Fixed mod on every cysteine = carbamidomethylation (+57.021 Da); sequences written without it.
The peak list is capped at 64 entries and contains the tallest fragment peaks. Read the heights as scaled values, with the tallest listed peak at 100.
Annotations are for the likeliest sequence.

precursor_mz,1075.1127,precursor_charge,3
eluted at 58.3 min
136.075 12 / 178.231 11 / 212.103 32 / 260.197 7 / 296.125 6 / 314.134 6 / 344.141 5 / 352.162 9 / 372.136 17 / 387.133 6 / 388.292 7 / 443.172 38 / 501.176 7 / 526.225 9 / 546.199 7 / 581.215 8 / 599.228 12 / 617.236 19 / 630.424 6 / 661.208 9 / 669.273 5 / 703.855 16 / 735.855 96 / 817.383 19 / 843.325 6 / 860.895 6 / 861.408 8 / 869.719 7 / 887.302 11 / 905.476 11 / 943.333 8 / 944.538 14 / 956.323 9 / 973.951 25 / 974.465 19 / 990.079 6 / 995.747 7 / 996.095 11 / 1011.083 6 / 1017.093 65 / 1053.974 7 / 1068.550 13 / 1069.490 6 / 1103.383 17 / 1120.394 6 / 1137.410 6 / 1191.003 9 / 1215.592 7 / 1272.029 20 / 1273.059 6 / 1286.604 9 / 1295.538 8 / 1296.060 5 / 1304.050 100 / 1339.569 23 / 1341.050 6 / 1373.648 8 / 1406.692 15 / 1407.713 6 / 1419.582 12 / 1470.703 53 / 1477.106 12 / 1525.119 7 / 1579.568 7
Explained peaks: Y immonium = 136.08, int(PN) = 212.10, y2 = 260.20, int(PES-H2O) = 296.13, int(PES) = 314.13, int(PNC) = 372.14, int(PEC) = 387.13, y3 = 388.29, int(PNCA) = 443.17, int(PECN) = 501.18, b5 = 546.20, b6-H2O = 599.23, b6 = 617.24, y5 = 630.42, int(PECNC) = 661.21, y12-CH4SO^2 = 703.86, y12^2 = 735.86, y13^2 = 817.38, b8 = 843.33, y14^2 = 860.90, y7 = 905.48, y16^2 = 973.95, y25^3 = 1017.09, y17^2 = 1053.97, y8 = 1068.55, y19^2 = 1191.00, y9 = 1215.59, y10 = 1286.60, y21-NH3^2 = 1295.54, y21^2 = 1304.05, y22^2 = 1339.57, y11 = 1373.65, y23^2 = 1419.58, y12 = 1470.70, y25^2 = 1525.12
Match: SSPNCAPECNCPESYPSAM(ox)YCDELKLK (very strong)
Mods: oxidation on M19 | Elemental formula: C132H203N35O49S5 | Precursor mass error: +2.8 ppm | Intensity explained: 72% | Bond coverage: 18 of 26 | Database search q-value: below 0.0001 | Order taken from the database: P3-N4, P7-E8, C9-N10, P12-E13, C21-D22, E23-L24, L26-K27

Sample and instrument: The proteins were cleaved with trypsin. For these measurements the instrument was Orbitrap Fusion Lumos and fragmentation was done by HCD.